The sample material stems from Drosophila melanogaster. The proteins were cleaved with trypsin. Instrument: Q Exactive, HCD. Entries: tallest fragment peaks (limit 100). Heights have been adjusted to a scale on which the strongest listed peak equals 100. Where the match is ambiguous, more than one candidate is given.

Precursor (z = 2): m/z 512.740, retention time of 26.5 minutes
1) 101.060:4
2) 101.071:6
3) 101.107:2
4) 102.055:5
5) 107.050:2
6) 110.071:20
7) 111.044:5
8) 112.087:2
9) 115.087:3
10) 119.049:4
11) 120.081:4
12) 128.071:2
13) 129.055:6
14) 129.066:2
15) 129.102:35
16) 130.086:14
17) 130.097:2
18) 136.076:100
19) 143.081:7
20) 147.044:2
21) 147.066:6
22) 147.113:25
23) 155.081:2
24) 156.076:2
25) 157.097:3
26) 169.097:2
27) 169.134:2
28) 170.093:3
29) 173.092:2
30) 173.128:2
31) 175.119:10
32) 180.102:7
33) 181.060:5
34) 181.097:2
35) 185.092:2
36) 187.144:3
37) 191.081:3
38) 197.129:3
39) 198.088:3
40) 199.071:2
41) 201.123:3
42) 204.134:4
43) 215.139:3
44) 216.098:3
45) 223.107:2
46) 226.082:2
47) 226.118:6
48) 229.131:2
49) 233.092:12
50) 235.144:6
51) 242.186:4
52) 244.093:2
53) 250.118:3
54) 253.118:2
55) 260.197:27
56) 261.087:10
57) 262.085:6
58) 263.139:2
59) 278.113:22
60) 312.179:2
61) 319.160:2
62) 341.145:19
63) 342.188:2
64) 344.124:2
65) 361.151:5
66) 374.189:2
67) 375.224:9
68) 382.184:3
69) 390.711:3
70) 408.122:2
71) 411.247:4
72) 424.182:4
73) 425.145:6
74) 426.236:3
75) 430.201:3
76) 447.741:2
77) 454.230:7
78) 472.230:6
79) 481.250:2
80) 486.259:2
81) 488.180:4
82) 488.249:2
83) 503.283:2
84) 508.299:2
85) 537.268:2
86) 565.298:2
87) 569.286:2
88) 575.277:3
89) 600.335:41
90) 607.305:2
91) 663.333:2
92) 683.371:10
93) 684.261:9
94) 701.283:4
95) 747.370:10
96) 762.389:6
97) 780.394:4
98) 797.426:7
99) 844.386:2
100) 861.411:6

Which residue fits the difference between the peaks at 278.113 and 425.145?
A gap of 147.032 fits methionine (M) with oxidation, residue mass 147.035.

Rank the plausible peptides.
YNM[Oxidation]PQDLK 99%

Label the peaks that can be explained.
147.113,y(1)
260.197,y(2)
375.224,y(3)
503.283,y(4)
600.335,y(5)
747.370,y(6)
374.189,y(6) 2+
861.411,y(7)
278.113,b(2)
425.145,b(3)
129.102,y(1)-H2O
130.086,y(1)-NH3
242.186,y(2)-H2O
486.259,y(4)-NH3
683.371,y(6)-CH4SO
342.188,y(6)-CH4SO 2+
844.386,y(7)-NH3
261.087,b(2)-NH3
361.151,b(3)-CH4SO
408.122,b(3)-NH3
250.118,a(2)
216.098,internal-QD-CO
226.118,internal-PQ
244.093,internal-QD
262.085,internal-NM[Oxidation]
341.145,internal-PQD
454.230,internal-PQDL
488.180,internal-M[Oxidation]PQD
101.071,imm(Q)
101.107,imm(K)
136.076,imm(Y)